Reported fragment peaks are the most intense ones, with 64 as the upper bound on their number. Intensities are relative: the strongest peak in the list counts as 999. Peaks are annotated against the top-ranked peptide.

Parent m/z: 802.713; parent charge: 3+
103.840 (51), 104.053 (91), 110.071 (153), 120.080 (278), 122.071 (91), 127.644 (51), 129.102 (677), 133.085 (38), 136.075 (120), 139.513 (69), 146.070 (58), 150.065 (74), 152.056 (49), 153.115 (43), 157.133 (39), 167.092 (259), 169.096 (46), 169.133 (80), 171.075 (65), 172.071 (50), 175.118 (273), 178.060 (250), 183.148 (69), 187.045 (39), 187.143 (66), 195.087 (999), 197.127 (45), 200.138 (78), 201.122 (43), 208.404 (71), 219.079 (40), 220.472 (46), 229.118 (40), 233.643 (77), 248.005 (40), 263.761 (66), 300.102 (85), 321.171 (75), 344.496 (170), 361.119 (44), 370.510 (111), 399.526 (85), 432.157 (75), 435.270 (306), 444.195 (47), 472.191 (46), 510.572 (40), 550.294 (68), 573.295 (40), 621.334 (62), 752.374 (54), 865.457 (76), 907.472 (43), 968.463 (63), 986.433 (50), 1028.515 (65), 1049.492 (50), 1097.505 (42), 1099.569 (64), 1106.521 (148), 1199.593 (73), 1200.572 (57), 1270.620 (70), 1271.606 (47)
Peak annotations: 104.053 is immonium M; 110.071 is immonium H; 120.080 is immonium F; 136.075 is immonium Y; 167.092 is a2; 172.071 is int GN; 175.118 is y1; 195.087 is b2; 201.122 is int SL; 229.118 is int DL; 435.270 is y3; 444.195 is a4; 472.191 is b4; 550.294 is y4; 621.334 is y5; 752.374 is y6; 865.457 is y7; 986.433 is b18++; 1028.515 is y8; 1049.492 is y18++; 1097.505 is y19-H2O++; 1106.521 is y19++; 1199.593 is y10; 1270.620 is y11
Top candidate: GHNYSLEALLAGNYLMADLFR and a calcium ion in place of two protons (+37.947 Da), position not fixed by the fragments - fairly high

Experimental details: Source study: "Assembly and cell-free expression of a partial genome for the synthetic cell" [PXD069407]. The sample: material: cell-free expression reaction (PURE system); time: 16 h at 37 °C; extract: tryptic digest. Enzyme: trypsin. The mass spectrometer was Q Exactive.